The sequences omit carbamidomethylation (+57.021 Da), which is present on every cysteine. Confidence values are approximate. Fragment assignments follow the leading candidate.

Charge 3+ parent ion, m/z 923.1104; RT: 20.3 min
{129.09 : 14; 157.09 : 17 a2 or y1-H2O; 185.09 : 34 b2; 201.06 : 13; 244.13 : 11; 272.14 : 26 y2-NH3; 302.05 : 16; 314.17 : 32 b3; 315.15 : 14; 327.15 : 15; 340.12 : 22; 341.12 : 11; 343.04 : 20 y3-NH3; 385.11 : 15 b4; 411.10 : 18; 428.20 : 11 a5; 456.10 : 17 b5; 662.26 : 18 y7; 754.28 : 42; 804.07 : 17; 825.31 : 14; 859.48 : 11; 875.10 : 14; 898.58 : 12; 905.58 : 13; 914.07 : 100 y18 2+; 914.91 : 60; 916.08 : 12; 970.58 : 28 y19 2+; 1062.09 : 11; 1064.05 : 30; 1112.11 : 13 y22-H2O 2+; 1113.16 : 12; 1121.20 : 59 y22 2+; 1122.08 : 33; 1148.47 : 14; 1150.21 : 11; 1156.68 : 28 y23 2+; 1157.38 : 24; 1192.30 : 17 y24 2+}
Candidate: LAEAAAN[Deamidated]GEIPLEVHTESSNAGASSANR
Match probability: 60%

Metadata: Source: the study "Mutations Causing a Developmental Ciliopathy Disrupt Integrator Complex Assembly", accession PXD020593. Organisms in this study: Drosophila melanogaster and Homo sapiens. Experimental condition: strain: S2. The proteins underwent trypsin digestion. Instrument of acquisition: Orbitrap Fusion. Low-resolution MS/MS; allow 0.5 m/z on fragment masses.